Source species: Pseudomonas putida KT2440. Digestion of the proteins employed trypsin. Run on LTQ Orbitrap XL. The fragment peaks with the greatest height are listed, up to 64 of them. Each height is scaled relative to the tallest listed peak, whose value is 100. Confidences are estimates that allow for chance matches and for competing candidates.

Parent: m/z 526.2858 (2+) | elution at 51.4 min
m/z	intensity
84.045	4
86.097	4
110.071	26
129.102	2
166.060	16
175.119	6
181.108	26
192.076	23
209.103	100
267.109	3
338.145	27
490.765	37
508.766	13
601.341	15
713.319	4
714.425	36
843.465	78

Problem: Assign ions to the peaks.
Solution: {"175.119": "y1 +R", "601.341": "y5", "714.425": "y6 +L", "843.465": "y7 +E", "490.765": "y8 2+ +H", "209.103": "b2 +AH", "338.145": "b3 +E", "181.108": "a2", "267.109": "internal-HE", "84.045": "imm. E-H2O", "86.097": "imm. L/I", "110.071": "imm. H"}

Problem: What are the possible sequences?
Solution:
#1 AHELNLQAR (99%)

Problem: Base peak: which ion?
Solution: It is b2 at m/z 209.103: the first 2 residues (AH), charge 1+.